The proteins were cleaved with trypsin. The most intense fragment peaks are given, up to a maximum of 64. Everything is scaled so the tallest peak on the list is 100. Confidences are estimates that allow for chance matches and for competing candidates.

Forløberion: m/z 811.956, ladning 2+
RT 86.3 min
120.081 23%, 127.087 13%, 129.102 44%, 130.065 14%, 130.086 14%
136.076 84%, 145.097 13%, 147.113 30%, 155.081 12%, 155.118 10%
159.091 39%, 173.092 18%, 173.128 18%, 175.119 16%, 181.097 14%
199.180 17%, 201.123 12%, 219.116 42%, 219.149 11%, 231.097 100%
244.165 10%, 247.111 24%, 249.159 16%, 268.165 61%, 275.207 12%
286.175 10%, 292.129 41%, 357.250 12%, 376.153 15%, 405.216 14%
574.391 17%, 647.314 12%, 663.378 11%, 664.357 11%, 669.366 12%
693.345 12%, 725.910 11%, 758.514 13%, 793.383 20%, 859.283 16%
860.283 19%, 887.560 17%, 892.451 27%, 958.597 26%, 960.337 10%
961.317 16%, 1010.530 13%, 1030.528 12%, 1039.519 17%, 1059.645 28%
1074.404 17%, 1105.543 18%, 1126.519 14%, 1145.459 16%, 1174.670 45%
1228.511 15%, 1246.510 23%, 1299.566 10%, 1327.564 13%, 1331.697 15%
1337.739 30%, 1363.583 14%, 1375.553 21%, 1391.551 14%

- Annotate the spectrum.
    136.076 imm Y
  268.165 b3-H2O
  1174.670 y11
  129.102 y1-H2O
  1337.739 y12
  147.113 y1
  1059.645 y10
  958.597 y9
  173.092 b2
  574.391 y5
  887.560 y8
  130.086 y1-NH3
  758.514 y7
  145.097 a2
  357.250 y3-NH3
  155.081 b2-H2O
  647.314 b6-H2O
  275.207 y2
  669.366 y12^2
  725.910 y13^2
  286.175 b3

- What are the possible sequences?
  ATLYDTAEAISLVKK
Confidence in the match: confident

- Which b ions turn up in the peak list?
  b2 and b3.

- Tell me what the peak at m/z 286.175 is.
  m/z 286.175, ion b3, the first 3 residues (ATL), charge 1+.